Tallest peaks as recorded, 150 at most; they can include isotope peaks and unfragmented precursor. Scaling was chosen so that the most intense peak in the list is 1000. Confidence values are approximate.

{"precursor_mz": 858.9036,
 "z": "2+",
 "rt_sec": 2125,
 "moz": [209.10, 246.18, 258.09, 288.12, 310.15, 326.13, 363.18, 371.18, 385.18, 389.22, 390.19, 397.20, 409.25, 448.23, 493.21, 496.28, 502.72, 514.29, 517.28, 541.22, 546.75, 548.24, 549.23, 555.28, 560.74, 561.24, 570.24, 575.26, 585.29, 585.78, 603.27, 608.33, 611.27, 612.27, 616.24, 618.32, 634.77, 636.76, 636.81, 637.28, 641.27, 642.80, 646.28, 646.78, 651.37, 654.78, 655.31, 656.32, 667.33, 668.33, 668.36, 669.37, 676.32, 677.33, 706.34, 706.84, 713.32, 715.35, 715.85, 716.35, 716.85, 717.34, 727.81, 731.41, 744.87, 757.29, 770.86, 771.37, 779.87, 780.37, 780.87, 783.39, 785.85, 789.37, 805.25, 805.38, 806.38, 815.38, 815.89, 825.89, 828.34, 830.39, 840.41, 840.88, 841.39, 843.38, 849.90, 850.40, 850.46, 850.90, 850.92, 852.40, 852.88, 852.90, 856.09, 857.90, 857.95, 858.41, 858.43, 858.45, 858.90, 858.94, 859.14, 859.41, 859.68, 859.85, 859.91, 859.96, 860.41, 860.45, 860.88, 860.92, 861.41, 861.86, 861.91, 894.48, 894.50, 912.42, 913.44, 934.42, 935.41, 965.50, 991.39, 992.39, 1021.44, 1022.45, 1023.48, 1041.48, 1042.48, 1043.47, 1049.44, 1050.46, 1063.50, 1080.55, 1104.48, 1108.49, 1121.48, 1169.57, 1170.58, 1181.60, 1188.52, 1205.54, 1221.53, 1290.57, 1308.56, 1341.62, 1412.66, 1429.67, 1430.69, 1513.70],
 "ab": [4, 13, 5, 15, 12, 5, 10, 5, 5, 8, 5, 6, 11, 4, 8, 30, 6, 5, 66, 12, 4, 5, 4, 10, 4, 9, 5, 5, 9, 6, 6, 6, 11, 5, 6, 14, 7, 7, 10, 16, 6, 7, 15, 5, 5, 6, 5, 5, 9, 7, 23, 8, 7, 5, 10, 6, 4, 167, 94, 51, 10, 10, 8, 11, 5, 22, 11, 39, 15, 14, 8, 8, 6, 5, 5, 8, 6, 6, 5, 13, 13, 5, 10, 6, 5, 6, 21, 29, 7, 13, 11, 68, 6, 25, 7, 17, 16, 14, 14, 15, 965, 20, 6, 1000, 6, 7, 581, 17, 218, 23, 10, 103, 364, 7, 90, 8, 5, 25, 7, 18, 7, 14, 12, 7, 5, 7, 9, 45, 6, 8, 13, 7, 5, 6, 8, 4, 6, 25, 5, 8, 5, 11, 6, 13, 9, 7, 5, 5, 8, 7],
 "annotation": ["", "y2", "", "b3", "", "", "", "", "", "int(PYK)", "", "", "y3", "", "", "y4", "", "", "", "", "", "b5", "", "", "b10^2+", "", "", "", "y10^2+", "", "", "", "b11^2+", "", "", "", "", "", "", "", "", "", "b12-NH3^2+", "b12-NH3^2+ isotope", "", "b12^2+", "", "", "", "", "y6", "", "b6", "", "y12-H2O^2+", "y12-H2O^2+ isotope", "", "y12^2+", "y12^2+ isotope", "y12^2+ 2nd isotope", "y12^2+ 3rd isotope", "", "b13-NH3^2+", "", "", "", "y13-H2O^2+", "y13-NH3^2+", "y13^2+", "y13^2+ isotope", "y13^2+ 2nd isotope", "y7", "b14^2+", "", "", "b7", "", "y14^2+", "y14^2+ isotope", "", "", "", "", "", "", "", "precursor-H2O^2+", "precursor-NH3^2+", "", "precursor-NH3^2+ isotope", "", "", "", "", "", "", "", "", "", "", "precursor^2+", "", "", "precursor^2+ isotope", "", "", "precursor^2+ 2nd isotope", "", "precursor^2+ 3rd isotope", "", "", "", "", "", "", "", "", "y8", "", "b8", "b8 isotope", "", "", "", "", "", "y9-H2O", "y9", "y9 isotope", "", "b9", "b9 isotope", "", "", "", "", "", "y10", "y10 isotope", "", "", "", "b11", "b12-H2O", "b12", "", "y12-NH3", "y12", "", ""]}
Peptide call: SAEPYKEEDATSYVK
Estimated confidence: 0.99
PTMs: none
Calculated mass: 1715.7890 Da
Share of listed intensity explained: 71%
Bonds covered: 13 of 14
Observed mass: 1715.793 Da

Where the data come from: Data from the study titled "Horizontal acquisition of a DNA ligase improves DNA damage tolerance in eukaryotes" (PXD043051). The material is from Adineta vaga. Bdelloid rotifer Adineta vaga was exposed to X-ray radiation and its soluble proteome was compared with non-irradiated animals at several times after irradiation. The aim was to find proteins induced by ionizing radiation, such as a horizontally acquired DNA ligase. Sample conditions: material: whole animal soluble protein extract. Proteins were cut into peptides with trypsin. Instrument | timsTOF Pro.